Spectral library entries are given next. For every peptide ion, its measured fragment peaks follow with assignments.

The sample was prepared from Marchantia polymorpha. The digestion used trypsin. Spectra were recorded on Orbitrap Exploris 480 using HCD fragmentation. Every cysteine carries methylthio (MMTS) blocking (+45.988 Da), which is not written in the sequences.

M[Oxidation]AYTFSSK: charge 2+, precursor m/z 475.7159
120.081=57 F immonium
126.055=10
127.086=50
129.102=68 y1-H2O
130.086=43 y1-NH3
136.075=68 Y immonium
147.113=60 y1
155.081=14 b2-CH4SO
159.091=10
191.085=100 a2
205.064=12
216.134=13 y2-H2O
219.080=27 b2
221.128=12 internal-TF-CO
234.144=39 y2
235.107=12 internal-AY
245.092=25
247.107=24 internal-YT-H2O
249.123=15 internal-TF
265.118=14 internal-YT
274.119=9
290.149=15
318.144=26 b3-CH4SO
321.176=67 y3
336.155=14 internal-AYT
382.142=14 b3
407.194=25
443.718=62 precursor-CH4SO++
468.244=43 y4
551.285=13 y5-H2O
569.291=74 y5
644.373=15
667.269=9
732.355=58 y6
742.342=10
765.365=10
795.372=14
803.393=27 y7
813.375=59
929.440=28
Chance of being right: 0.99

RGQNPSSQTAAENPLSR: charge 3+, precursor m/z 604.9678
173.092=9 internal-TA
175.119=8 y1
212.103=8 internal-NP
216.097=10 internal-SQ
236.647=9 y4++
262.150=10 y2
277.145=8 b5++
299.134=7 internal-NPS
303.143=8
306.663=14
311.656=13 b6-H2O++
320.661=10 b6++
342.187=7 b3
355.172=13 b7-H2O++
418.240=9
455.261=7 y4-NH3
456.230=100 b4
469.725=37 b9-H2O++
472.286=54 y4
478.730=19 b9++
491.245=8 y14+++
505.741=7
586.330=47 y5
612.320=10 a6
622.306=9 b6-H2O
640.315=37 b6
697.359=7 y6-H2O
699.351=15 a7
709.335=14 b7-H2O
715.371=51 y6
727.345=35 b7
786.409=100 y7
827.413=11 a8
855.405=29 b8
857.446=68 y8
938.439=12 b9-H2O
956.455=10 b9
958.494=42 y9
1027.491=8 b10
1173.584=9 y11
Chance of being right: 0.99

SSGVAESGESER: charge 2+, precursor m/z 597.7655
129.066=3
129.102=27 internal-GV-CO
143.118=2
147.076=10 a2
157.061=10 b2-H2O
157.097=6 internal-GV
161.092=3
175.071=7 b2
175.119=12 y1
201.087=4 internal-AE
214.082=35 b3-H2O
226.119=2 internal-SGV-H2O
228.135=2 internal-GVA
232.093=24 b3
244.129=2 internal-SGV
246.108=2
285.156=5
303.132=2
303.166=25 a4
313.149=4 b4-H2O
314.227=2
331.160=6 b4
357.178=4 internal-GVAE
374.166=2 y3-NH3
391.193=8 y3
402.197=3 b5
547.725=3
556.728=2
577.259=10 y5
664.288=47 y6
775.318=9 y7-H2O
793.331=48 y7
809.359=3
810.352=2
846.355=5 y8-H2O
864.259=5
864.367=100 y8
963.437=7 y9
983.427=3
1020.456=17 y10
Chance of being right: 0.99